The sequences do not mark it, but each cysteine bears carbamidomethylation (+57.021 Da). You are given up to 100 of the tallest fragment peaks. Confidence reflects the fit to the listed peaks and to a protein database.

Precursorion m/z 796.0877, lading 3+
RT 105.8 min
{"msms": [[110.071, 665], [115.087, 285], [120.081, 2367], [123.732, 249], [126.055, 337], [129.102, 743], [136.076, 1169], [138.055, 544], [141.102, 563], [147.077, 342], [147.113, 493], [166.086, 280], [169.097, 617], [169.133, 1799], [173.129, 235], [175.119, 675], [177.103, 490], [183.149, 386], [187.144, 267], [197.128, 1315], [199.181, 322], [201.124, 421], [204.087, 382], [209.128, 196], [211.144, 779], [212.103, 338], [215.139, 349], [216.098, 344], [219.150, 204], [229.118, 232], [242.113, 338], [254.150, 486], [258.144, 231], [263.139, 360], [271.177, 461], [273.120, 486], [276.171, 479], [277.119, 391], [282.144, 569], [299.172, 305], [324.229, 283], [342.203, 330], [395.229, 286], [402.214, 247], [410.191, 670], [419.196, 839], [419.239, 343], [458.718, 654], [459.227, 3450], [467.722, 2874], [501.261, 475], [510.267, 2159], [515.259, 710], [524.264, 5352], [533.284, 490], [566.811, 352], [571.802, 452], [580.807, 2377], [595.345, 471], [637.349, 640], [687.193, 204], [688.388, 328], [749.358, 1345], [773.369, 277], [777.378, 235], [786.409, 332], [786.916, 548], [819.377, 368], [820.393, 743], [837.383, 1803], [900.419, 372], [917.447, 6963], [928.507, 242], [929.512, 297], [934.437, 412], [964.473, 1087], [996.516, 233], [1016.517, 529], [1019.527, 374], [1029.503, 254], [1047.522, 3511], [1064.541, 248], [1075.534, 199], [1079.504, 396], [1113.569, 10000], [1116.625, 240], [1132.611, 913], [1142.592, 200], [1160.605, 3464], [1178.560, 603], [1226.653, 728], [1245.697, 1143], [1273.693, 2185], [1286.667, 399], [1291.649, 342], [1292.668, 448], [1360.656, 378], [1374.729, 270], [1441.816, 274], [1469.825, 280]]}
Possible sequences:
1. EAHVREDPLIIPVPASENPFR (confidence 0.99)
Modified residues: none
Elemental formula: C107H168N30O32
Explained intensity: 73%
Bond coverage: 12 of 20
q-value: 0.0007
Residues whose order the peaks leave open: E1-D7, S16-E17, P19-F20
Identified fragments: 175.119 -> y1, 419.239 -> y3, 533.284 -> y4, 749.358 -> y6, 820.393 -> y7, 917.447 -> y8, 459.227 -> y8²⁺, 1016.517 -> y9, 1113.569 -> y10, 1226.653 -> y11, 837.383 -> b7, 419.196 -> b7²⁺, 934.437 -> b8, 467.722 -> b8²⁺, 1047.522 -> b9, 524.264 -> b9²⁺, 1160.605 -> b10, 580.807 -> b10²⁺, 1273.693 -> b11, 637.349 -> b11²⁺, 402.214 -> y3-NH3, 900.419 -> y8-NH3, 819.377 -> b7-H2O, 410.191 -> b7-H2O²⁺, 458.718 -> b8-H2O²⁺, 1029.503 -> b9-H2O, 515.259 -> b9-H2O²⁺, 1142.592 -> b10-H2O, 571.802 -> b10-H2O²⁺, 1019.527 -> a9, 1132.611 -> a10, 1245.697 -> a11, 141.102 -> internal PA-CO, 169.097 -> internal PA, 169.133 -> internal PV-CO, 183.149 -> internal PL-CO, 197.128 -> internal PV, 211.144 -> internal PL, 212.103 -> internal NP, 324.229 -> internal PLI, 110.071 -> immonium H, 120.081 -> immonium F

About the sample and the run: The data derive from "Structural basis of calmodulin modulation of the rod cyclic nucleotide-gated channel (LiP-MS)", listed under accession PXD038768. organism=Bos taurus. The sample: material: rod outer segment membranes. Protein digestion was performed with trypsin. Mass spectrometer: Orbitrap Exploris 480. Fragmentation method: HCD.